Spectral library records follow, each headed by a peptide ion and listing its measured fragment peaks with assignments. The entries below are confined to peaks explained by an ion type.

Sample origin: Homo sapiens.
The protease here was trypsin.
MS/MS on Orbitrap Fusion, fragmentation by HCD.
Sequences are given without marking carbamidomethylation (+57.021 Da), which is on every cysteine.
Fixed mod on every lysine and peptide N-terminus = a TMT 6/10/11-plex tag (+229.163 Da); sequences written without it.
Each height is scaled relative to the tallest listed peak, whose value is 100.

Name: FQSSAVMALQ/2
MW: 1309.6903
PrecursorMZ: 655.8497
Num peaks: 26
120.080 4 immonium F
147.076 64 y1
157.133 6 internal AL-CO
185.128 2 internal AL
203.085 3 internal MA
230.170 42 intact tag
243.133 5 y2-NH3
260.160 16 y2
349.243 4 a1
377.238 10 b1
505.296 9 b2
564.333 3 a3
592.326 5 b3
651.365 4 a4
661.349 9 b4-H2O
679.359 28 b4
722.402 16 a5
732.386 7 b5-H2O
750.396 100 b5
821.469 14 a6
849.464 88 b6
952.510 5 a7
980.504 39 b7
1023.544 3 a8
1051.541 17 b8
1164.629 3 b9
Conf.: 0.99